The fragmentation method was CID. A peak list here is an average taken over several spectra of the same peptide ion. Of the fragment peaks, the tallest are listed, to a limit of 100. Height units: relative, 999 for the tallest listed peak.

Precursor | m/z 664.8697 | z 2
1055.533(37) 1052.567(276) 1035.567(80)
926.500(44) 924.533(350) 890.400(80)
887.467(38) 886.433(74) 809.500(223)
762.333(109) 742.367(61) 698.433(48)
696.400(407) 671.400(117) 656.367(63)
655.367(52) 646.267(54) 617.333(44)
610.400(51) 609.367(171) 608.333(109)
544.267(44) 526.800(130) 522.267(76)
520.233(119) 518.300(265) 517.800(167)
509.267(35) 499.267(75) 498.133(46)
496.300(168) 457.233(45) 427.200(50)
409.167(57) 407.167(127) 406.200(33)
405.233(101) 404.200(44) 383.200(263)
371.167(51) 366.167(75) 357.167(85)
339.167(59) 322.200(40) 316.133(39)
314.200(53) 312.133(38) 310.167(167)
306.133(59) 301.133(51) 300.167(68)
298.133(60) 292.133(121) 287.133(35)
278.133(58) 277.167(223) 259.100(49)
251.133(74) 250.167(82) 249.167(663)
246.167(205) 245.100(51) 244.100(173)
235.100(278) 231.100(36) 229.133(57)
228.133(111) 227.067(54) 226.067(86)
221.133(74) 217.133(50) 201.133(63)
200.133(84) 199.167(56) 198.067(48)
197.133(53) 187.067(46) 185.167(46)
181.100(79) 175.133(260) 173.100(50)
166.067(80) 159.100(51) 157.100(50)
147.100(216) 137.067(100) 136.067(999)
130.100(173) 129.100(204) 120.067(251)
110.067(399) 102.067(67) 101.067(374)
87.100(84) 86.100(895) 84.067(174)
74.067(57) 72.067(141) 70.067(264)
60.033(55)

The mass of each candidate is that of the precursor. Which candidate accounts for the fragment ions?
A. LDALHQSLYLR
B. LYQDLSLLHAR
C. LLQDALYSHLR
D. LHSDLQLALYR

Answer: B (LYQDLSLLHAR).

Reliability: 0.99
Identified fragments: a2 at 249.167, y6 at 696.400, y8 at 924.533, y9 at 1052.567, y9-NH3^2 at 518.300, y3 at 383.200, y7 at 809.500, y5 at 609.367, y4 at 496.300, y9-H2O^2 at 517.800, y9^2 at 526.800, b4 at 520.233, y10^2 at 608.333, a2 iso1 at 250.167, y9-NH3 at 1035.567, prec-NH3^2 at 656.367, y2-NH3 at 229.133, internal LSL at 314.200